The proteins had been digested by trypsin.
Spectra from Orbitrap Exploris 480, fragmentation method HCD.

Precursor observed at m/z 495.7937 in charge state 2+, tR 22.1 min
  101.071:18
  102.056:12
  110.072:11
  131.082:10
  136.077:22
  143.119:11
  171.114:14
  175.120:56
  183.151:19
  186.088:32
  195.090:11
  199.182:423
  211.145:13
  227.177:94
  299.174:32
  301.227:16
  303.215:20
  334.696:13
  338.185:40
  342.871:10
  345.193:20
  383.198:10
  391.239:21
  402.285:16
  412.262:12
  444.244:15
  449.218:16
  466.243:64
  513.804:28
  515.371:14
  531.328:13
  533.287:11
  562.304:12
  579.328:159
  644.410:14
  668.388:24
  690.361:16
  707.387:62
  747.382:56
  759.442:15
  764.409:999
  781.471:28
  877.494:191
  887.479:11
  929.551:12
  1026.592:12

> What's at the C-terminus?
Residue: arginine (R).

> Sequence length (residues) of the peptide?
8 residues long.

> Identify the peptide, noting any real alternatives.
LLGQLQYR
Probability correct: 99%

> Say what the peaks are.
101.07 = imm. Q | 136.08 = imm. Y | 143.12 = int LG-CO | 171.11 = int LG | 175.12 = y1 | 199.18 = a2 | 227.18 = b2 | 299.17 = int LGQ | 338.19 = y2 | 412.26 = b4 | 449.22 = y3-NH3 | 466.24 = y3 | 562.30 = y4-NH3 | 579.33 = y4 | 690.36 = y5-NH3 | 707.39 = y5 | 747.38 = y6-NH3 | 764.41 = y6 | 877.49 = y7
Likely interfering peptide: QGKVHIYEPGLDELVKR [z=4] - 186.09 = b2 | 303.22 = y2 | 402.29 = y3 | 515.37 = y4 | 644.41 = y5 | 759.44 = y6 | 929.55 = y8